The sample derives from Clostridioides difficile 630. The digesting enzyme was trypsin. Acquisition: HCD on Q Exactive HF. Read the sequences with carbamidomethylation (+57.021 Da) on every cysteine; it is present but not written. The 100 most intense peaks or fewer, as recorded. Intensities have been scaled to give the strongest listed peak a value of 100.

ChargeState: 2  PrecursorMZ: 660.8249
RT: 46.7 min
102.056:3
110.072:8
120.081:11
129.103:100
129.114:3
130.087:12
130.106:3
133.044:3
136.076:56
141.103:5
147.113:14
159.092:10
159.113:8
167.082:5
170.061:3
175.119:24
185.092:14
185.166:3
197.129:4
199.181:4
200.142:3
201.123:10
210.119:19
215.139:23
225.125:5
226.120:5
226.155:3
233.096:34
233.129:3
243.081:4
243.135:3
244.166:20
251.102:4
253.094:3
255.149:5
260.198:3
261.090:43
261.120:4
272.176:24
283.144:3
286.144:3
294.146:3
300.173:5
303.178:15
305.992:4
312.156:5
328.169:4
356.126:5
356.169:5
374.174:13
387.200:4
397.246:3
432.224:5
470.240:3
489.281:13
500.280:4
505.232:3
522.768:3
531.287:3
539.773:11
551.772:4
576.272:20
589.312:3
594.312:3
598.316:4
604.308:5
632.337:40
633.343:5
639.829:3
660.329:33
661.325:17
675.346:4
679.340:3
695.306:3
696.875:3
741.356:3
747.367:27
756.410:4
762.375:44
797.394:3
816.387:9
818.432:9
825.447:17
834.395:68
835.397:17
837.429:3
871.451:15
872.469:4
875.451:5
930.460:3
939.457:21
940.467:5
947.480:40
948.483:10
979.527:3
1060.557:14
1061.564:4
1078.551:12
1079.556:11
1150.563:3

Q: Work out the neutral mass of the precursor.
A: 1319.635 Da; that is (m/z − 1.00728) times 2.

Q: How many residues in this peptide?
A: 11 residues long.

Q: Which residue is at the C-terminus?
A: Residue: arginine (R).

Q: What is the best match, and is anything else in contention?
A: EMILSN(+0.98)TVEQR 0.99

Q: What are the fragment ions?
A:
a1 102.056
R immonium 129.114
y1 175.119
a2 233.096
b2-H2O 243.081
b2 261.090
y2 303.178
b3 374.174
y3 432.224
y4 531.287
y5 632.337
y5 iso1 633.343
y6 747.367
y7-H2O 816.387
y7 834.395
y7 iso1 835.397
y8-NH3 930.460
y8 947.480
y8 iso1 948.483
y9 1060.557
y9 iso1 1061.564

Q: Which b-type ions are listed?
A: b2 and b3.